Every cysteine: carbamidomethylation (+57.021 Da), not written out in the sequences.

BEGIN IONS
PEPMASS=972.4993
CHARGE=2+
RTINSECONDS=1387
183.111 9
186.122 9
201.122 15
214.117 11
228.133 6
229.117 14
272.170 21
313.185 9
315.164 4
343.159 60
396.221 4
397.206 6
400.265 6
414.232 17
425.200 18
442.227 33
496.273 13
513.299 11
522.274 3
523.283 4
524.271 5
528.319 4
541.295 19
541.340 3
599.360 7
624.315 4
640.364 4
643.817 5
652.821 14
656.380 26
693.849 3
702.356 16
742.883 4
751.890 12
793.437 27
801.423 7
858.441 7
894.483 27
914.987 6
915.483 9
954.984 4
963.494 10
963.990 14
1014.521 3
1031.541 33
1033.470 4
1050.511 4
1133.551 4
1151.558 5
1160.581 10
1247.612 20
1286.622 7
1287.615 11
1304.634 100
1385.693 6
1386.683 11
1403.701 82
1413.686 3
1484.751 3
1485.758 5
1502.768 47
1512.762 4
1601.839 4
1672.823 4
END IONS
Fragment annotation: y12+ (1304.634) | y13+ (1403.701) | b3+ (343.159) | y14+ (1502.768) | b4+ (442.227) | y9+ (1031.541) | y7+ (793.437) | y8+ (894.483) | y6+ (656.380) | y2+ (272.170) | y11+ (1247.612) | b5+ (541.295) | b4-NH3+ (425.200) | a4+ (414.232) | y13++ (702.356) | a2+ (201.122) | p-NH3++ (963.990) | y12++ (652.821) | b2+ (229.117) | y14++ (751.890) | y13-NH3+ (1386.683) | y12-NH3+ (1287.615) | int. NV (214.117) | a5+ (513.299) | y10+ (1160.581) | p-H2O++ (963.494) | int. NV-CO (186.122) | y17++ M+1 (915.483) | int. NVV (313.185) | y15++ (801.423) | y16++ (858.441) | y12-H2O+ (1286.622) | y5+ (599.360) | y17++ (914.987) | y3+ (400.265) | y13-H2O+ (1385.693) | int. LN (228.133) | y14-NH3+ (1485.758) | b5-NH3+ (524.271) | b11+ (1151.558) | y12-H2O++ (643.817) | b5-H2O+ (523.283) | y15+ (1601.839) | y11++ (624.315) | a3+ (315.164) | b6+ (640.364) | b11-H2O+ (1133.551) | b10+ (1050.511) | b16+ (1672.823) | y14-H2O++ (742.883) | y4+ (528.319) | y14-H2O+ (1484.751) | y13-NH3++ (693.849) | y9-NH3+ (1014.521)
Best match: N[Deamidated]LNVVVGSEHTHGAQKPR (confidence 95%)
Calculated monoisotopic mass: 1942.9973 Da
Share of listed intensity explained: 94%
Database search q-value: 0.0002
Species: Flavobacterium johnsoniae
Precursor neutral mass: 1942.984 Da
Stretches of unproven order: P17-R18

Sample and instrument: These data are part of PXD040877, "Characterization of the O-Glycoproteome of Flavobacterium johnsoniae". The origin of the sample is Flavobacterium johnsoniae UW101. Sample conditions: strain: UW101; material: soluble fraction; extract: SDS-PAGE gel bands, trypsin digest. Proteins were proteolysed with trypsin. These spectra were measured on Orbitrap Fusion Lumos.